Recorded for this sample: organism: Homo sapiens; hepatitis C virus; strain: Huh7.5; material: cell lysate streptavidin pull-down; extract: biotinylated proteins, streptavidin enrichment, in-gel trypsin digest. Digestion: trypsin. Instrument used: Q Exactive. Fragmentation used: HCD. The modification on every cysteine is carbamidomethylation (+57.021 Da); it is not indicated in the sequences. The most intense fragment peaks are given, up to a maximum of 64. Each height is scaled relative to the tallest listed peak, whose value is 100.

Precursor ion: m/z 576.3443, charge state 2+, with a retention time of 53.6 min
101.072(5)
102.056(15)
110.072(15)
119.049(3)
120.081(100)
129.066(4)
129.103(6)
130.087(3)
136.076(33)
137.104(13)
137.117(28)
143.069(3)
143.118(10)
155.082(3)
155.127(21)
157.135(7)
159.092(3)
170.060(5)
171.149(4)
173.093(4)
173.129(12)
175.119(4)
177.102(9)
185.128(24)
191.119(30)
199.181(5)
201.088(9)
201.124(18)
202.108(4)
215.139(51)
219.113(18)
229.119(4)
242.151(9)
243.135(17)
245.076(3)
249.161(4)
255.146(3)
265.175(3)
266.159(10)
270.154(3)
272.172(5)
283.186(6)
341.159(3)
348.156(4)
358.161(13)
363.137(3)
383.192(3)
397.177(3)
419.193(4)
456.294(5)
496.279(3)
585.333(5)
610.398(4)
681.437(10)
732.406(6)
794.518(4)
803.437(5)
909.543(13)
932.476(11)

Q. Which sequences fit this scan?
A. LEDLATLIQK(+8.01) (99%)

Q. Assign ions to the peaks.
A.
immonium Q: 101.07
immonium E: 102.06
y1-H2O+: 137.12
y1+: 155.13
a2+: 215.14
b2+: 243.14
y2-H2O+: 265.18
y2-NH3+: 266.16
y2+: 283.19
b3+: 358.16
y5+: 610.40
y6+: 681.44
y7+: 794.52
y8+: 909.54